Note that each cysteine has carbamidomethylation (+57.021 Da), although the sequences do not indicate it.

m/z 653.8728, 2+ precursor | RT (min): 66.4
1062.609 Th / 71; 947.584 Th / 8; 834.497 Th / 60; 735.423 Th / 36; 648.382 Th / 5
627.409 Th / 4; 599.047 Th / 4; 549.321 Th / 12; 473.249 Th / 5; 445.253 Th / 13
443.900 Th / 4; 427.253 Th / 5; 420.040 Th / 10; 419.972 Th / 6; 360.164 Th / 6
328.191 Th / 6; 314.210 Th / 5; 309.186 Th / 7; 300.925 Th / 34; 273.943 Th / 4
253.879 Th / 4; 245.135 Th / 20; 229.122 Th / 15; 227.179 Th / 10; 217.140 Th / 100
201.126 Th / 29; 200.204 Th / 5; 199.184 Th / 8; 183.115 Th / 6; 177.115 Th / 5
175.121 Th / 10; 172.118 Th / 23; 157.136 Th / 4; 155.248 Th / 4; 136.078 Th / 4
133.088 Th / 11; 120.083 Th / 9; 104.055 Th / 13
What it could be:
#1 MIN[+0.9840]IVSVLFNR [99%]
Calculated monoisotopic mass: 1305.7115 Da; Precursor error: +15.0 ppm; Bond coverage: 6 of 10; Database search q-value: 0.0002; Source protein: DUF1269 domain-containing protein (BTBSAS_230019, A0A1D2KAT2); Organism: Brochothrix thermosphacta; Order not fixed by the main ion series: M1-I2, S6-V7, L8-N10
Fragment annotation: y1 175.121 | y4 549.321 | y6 735.423 | y7 834.497 | y8 947.584 | y9 1062.609 | b2 245.135 | b3 360.164 | b4 473.249 | a2 217.140 | a4 445.253 | int(IN[+0.9840]-CO) 201.126 | int(IN[+0.9840]) 229.122 | int(N[+0.9840]IV) 328.191 | Imm-M 104.055 | Imm-F 120.083

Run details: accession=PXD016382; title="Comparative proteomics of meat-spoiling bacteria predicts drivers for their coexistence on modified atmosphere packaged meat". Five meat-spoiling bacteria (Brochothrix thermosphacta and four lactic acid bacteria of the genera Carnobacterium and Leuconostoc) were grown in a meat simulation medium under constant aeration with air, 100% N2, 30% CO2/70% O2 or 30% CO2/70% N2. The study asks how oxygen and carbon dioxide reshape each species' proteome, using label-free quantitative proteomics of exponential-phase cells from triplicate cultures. Sample details: material: bacterial cells; medium: meat simulation medium; time: exponential growth phase. The digest was prepared with trypsin. Mass spectrometer: Q Exactive HF-X. Fragmentation method: HCD.